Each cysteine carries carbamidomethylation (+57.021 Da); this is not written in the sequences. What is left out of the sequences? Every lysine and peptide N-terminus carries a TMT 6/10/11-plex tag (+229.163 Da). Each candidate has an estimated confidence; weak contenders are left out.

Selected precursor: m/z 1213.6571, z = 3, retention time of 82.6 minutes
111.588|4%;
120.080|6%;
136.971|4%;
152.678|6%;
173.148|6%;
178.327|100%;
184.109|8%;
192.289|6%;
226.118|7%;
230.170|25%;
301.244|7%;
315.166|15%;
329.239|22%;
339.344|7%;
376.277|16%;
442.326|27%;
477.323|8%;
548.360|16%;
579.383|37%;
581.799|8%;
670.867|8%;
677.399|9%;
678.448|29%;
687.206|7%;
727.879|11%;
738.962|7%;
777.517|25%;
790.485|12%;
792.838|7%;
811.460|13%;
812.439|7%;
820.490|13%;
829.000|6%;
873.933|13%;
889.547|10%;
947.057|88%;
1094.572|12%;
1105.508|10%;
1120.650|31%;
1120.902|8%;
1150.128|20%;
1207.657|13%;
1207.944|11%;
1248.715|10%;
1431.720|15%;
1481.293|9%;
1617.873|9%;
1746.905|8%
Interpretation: VIHVVTSEMDNYEPGVYTEKVLEATK - 99%
Mods: only the fixed ones; Molecular formula: C155[13C]12H267N34[15N]3O50S; Calculated monoisotopic mass: 3637.9522 Da; Mass error: -0.7 ppm; Matched intensity: 57%; Bond coverage: 17 of 25; Protein match: Catenin alpha-1 (CTNNA1, P35221); Order not shown by the fragments: T6-M9, Y12-E13, P14-V16, T18-K20
Ions assigned: 230.170 -> whole tag | 301.244 -> a1 | 329.239 -> b1 | 376.277 -> y1 | 442.326 -> b2 | 477.323 -> y2 | 548.360 -> y3 | 579.383 -> b3 | 670.867 -> b10++ | 677.399 -> y4 | 678.448 -> b4 | 727.879 -> b11++ | 738.962 -> y9++ | 777.517 -> b5 | 790.485 -> y5 | 820.490 -> y10++ | 873.933 -> b13++ | 889.547 -> y6 | 947.057 -> y13++ | 1150.128 -> y16++ | 1207.657 -> y17++ | 1431.720 -> y21++

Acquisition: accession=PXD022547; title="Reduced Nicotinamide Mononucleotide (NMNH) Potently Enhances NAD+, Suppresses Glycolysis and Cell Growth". This one is from Homo sapiens. The sample: material: cultured cells. Cleavage enzyme: trypsin. How were the spectra acquired? On Orbitrap Fusion Lumos, using HCD.